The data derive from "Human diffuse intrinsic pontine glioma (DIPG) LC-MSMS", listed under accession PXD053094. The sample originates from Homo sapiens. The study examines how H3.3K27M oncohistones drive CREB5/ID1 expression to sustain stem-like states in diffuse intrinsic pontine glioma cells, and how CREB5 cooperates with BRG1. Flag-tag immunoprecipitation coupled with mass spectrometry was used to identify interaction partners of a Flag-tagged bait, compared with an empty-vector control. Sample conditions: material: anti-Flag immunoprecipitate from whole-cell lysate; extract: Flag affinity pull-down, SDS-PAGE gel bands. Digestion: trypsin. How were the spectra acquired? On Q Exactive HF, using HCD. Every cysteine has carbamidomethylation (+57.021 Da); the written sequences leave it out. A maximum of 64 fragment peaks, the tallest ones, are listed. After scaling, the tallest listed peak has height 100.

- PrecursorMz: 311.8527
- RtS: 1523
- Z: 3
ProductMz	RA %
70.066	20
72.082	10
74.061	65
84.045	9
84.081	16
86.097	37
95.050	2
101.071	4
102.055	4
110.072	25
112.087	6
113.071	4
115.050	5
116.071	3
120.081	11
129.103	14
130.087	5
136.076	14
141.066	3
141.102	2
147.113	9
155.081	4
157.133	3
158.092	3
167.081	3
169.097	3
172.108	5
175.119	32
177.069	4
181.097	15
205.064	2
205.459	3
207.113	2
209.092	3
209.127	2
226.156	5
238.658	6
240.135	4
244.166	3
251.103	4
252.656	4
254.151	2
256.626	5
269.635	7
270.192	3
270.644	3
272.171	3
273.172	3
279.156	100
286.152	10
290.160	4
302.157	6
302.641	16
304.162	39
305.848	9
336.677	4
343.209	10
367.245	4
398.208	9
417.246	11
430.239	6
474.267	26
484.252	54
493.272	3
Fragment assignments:
- y1 +R, 175.119
- y3 +PA, 343.209
- y3 2+, 172.108
- y4 +S, 430.239
- b2 +RI, 270.192
- b3 +P, 367.245
- b4 2+ +H, 252.656
- y1-NH3, 158.092
- y4-NH3 2+, 207.113
- prec-H2O 3+, 305.848
- immonium P, 70.066
- immonium L/I, 86.097
- immonium H, 110.072
- immonium R-NH3, 112.087
Sequence: RIPHSPAR (good, 95%)
Elemental formula: C40H68N16O10 | Calculated mass: 932.5304 Da | Error: +6.2 ppm | Cleavages seen: 5 of 7 | Measured neutral mass: 932.536 Da | Order taken from the database: R1-I2, P6-A7